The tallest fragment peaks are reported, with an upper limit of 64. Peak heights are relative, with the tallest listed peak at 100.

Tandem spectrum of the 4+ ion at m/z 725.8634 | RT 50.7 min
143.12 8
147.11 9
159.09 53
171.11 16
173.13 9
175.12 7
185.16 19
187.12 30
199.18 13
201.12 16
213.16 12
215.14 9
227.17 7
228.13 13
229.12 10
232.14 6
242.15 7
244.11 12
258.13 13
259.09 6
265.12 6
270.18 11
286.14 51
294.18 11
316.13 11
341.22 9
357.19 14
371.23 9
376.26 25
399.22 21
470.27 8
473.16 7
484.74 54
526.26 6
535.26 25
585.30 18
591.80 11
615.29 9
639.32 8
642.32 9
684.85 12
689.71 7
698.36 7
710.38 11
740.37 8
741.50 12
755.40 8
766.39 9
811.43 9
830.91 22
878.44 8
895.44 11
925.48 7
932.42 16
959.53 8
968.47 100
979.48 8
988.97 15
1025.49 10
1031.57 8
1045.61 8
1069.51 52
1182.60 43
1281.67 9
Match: GDLLWGIVAWEEYSVITPMTHAHFK [99%]
Calculated monoisotopic mass: 2899.4367 Da | Precursor error: -4.2 ppm | Intensity explained: 73% | Cleavages seen: 16 of 24 | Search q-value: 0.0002 | Neutral mass: 2899.424 Da | Order not shown by the fragments: G1-L3, V8-W10, P18-M19, T20-H23
Explained peaks: y(8) 968.47, y(8)^2+ 484.74, Imm-W 159.09, y(9) 1069.51, b(3) 286.14, y(10) 1182.60, y(9)^2+ 535.26, y(14)^2+ 830.91, b(4) 399.22, IV-28 internal 185.16, b(5) 585.30, DL-28 internal 201.12, GI internal 171.11, LWG internal 357.19, LL-28 internal 199.18, WG internal 244.11, y(12)^2+ 684.85, IV internal 213.16, y(2) 294.18, GIV internal 270.18, y(10)^2+ 591.80, y(15)^2+ 895.44, WE internal 316.13, DL internal 229.12, y(11) 1281.67, GIVA internal 341.22, y(1) 147.11, a(4) 371.23, b(6) 642.32, y(13)^2+ 766.39, IT internal 215.14, LLWG internal 470.27, y(6) 740.37, GI-28 internal 143.12, b(7) 755.40, LL internal 227.17, EE internal 259.09, y(9)-18^2+ 526.26

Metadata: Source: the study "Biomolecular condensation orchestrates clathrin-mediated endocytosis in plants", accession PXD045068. Species of origin: Arabidopsis thaliana. The sample: strain: PSB-D; material: cell suspension culture. The enzyme used for digestion was trypsin. For these measurements the instrument was Q Exactive.